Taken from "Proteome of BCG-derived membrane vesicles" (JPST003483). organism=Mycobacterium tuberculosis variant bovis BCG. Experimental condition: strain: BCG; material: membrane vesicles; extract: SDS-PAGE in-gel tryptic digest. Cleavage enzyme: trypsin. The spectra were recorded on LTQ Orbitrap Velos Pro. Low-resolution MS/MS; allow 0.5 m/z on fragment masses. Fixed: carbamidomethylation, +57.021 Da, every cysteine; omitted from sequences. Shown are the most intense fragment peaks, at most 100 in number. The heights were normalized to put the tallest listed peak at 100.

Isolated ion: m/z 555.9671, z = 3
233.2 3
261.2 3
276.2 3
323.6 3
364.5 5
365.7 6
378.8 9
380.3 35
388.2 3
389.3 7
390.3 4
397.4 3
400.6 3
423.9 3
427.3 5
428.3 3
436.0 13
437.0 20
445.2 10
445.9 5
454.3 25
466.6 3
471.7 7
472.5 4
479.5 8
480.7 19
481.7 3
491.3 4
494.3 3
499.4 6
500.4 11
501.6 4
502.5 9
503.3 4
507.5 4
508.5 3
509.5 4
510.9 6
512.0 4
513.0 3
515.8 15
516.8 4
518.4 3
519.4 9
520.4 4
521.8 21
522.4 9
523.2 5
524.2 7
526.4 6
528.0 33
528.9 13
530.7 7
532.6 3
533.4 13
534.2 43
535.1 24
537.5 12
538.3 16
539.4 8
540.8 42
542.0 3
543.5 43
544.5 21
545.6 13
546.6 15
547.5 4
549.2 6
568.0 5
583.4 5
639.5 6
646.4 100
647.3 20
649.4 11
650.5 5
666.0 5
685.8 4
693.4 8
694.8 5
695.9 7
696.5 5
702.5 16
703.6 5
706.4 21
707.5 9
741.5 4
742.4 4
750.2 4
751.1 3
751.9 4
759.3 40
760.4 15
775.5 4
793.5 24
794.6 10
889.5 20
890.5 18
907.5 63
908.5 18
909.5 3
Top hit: no confident match